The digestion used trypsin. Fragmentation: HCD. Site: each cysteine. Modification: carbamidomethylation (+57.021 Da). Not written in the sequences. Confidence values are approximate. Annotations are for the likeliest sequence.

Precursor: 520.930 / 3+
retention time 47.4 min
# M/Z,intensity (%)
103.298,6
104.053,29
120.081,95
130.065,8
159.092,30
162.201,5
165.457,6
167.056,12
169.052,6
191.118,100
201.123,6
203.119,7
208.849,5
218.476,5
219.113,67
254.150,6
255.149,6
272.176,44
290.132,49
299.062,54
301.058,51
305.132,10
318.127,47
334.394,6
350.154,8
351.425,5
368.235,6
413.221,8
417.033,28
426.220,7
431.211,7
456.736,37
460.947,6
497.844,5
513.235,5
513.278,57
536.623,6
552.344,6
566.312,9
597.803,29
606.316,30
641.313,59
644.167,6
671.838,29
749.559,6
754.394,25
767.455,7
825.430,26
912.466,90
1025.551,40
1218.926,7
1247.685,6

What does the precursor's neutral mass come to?
1559.768 Da = 3 × (m/z − 1.00728).

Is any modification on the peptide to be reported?
Nope.

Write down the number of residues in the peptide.
13 residues long.

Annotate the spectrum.
y3 at 426.220, y5 at 641.313, y6 at 754.394, y7 at 825.430, y7++ at 413.221, y8 at 912.466, y8++ at 456.736, y9 at 1025.551, y9++ at 513.278, y10++ at 606.316, y11++ at 671.838, b2 at 219.113, b3 at 350.154, y10-NH3++ at 597.803, a2 at 191.118, IS internal at 201.123, MW-CO internal at 290.132, MW internal at 318.127, MWI internal at 431.211, imm. M at 104.053, imm. F at 120.081, imm. W at 159.092

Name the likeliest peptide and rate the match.
AFMWISALSQHNR, 0.99

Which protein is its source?
Zinc finger protein 727 (ZNF727, A8MUV8), residues 320 to 332.

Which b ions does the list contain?
b2 and b3.

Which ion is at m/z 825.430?
Peak at m/z 825.430, assigned y7: the last 7 residues (ALSQHNR), charge 1+.